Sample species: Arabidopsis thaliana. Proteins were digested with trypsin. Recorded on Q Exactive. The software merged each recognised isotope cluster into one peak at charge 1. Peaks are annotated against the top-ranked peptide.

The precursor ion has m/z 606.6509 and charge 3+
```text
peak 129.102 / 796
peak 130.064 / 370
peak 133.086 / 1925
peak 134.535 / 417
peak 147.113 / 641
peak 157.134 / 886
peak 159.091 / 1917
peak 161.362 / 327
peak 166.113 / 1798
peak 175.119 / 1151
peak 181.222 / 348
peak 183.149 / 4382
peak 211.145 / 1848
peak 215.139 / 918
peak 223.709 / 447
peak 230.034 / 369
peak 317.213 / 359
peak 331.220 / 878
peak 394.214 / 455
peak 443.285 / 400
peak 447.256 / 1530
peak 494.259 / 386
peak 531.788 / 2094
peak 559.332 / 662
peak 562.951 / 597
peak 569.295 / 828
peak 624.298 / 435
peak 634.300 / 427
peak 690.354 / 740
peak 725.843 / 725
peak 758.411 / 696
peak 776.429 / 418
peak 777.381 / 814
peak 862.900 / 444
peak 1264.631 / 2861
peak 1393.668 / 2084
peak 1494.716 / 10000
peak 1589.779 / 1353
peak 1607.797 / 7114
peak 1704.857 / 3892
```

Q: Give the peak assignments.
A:
y1 +R: 175.119
y2 +R: 331.220
y2++: 166.113
y4 +LD: 559.332
y8++: 531.788
y10 +SD: 1264.631
y11 +E: 1393.668
y12 +T: 1494.716
y13 +L: 1607.797
y14 +P: 1704.857
b2 +IP: 211.145
y10-NH3++: 624.298
y13-H2O: 1589.779
a2: 183.149
internal LT: 215.139

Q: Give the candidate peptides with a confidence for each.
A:
1) IPLTESDLQFDLDRR: 0.99

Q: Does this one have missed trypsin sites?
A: 1, after R14.

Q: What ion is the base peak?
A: The peak at m/z 1494.716 is y12: the last 12 residues (TESDLQFDLDRR), charge 1+.

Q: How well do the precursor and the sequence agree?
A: The calculated m/z is 606.6513, so the error is -0.6 ppm.